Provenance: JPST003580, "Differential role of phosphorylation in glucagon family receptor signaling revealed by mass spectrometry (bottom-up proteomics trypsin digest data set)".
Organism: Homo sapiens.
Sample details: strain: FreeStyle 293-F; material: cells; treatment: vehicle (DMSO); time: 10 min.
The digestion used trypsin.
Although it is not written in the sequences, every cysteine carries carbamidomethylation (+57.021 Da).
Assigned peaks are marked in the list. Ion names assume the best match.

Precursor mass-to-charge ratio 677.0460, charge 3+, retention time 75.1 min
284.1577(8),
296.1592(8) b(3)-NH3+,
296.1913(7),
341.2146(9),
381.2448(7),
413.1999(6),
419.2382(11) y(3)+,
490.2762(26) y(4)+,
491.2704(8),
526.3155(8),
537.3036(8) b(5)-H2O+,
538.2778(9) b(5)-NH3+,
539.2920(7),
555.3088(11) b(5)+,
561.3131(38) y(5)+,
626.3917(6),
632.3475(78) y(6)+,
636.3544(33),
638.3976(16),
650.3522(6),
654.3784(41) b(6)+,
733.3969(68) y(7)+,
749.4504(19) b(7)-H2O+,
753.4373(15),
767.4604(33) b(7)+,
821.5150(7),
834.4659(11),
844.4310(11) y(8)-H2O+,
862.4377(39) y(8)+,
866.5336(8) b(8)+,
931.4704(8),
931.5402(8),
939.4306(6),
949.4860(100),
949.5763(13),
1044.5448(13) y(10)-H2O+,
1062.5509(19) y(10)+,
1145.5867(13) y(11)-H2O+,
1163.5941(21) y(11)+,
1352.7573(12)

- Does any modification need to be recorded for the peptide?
  No, nothing to report.

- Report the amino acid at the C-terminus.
  Arginine, R.

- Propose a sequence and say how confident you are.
  QLALEVIVTLSETAAAMLR
Posterior probability: 99%